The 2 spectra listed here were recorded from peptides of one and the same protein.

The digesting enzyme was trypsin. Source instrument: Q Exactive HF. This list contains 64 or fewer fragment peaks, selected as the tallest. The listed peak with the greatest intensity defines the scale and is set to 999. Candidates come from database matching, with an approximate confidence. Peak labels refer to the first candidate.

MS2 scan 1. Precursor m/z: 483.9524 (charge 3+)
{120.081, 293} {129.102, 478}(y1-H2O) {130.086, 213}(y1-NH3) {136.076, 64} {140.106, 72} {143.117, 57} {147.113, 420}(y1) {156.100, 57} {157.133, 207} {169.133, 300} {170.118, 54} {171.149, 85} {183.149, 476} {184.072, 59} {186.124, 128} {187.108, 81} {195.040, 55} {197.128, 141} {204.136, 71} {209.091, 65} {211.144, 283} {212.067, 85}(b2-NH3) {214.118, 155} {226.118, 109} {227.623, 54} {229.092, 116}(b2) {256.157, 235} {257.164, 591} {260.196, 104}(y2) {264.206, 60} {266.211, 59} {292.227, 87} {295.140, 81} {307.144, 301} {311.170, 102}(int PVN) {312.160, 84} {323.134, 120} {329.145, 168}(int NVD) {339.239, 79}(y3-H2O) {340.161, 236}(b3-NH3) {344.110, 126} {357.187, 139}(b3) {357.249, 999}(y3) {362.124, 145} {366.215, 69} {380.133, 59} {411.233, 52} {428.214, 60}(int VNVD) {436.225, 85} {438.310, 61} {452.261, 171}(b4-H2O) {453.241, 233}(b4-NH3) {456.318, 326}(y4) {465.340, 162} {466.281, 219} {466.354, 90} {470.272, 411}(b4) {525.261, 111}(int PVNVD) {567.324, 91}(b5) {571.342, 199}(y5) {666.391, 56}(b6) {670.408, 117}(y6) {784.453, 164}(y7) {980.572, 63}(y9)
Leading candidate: NNKIPVNVDVPIK (confidence 0.99)

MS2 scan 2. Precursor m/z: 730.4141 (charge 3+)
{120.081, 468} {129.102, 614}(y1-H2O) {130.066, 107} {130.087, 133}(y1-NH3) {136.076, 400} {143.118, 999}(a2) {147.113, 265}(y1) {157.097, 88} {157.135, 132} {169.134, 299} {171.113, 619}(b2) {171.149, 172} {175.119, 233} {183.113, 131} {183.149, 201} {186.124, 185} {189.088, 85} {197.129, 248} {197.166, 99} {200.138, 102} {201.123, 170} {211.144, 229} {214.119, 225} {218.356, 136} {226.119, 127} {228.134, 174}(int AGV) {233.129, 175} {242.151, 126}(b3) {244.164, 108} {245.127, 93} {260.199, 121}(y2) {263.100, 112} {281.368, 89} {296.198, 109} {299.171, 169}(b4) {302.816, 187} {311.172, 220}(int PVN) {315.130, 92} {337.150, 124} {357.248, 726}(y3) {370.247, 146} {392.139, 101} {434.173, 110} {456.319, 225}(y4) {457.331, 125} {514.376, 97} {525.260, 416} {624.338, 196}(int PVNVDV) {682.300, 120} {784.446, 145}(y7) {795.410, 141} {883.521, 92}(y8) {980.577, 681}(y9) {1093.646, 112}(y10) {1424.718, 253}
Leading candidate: GLAGVNVENNKIPVNVDVPIK (confidence 0.99)

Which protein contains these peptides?
Uncharacterized protein (AFUA_4G09310, Q4WPH8, Aspergillus fumigatus).

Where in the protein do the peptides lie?
GLAGVNVENNKIPVNVDVPIK (162-182), NNKIPVNVDVPIK (170-182).

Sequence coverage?
They cover 9% of the protein, 21 of its 224 residues.